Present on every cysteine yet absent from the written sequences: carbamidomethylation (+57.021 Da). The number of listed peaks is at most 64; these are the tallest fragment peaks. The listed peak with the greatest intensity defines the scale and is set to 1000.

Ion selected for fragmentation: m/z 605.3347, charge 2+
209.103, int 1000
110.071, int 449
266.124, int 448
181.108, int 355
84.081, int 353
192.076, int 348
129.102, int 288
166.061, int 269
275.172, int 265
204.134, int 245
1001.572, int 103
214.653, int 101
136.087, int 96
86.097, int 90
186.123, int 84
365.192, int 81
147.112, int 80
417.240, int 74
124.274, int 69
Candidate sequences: {"AHGVLLSDAAAGK": "firm"}
Molecular formula: C52H88N16O17; Theoretical neutral mass: 1208.6513 Da; Intensity explained: 82%; Bonds covered: 7 of 12; Order taken from the database: A1-H2, L5-D8
Fragment ions: 147.112 is y1; 204.134 is y2; 275.172 is y3; 417.240 is y5; 1001.572 is y11; 209.103 is b2; 266.124 is b3; 365.192 is b4; 129.102 is y1-H2O; 186.123 is y2-H2O; 181.108 is a2; 84.081 is imm(K-NH3); 86.097 is imm(L/I); 110.071 is imm(H)

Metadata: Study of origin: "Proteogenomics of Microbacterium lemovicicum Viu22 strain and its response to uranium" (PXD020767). Organism(s): Microbacterium sp. LEw-1055. Sample details: strain: Viu22. The proteins had been digested by trypsin. Acquisition instrument: Q Exactive HF.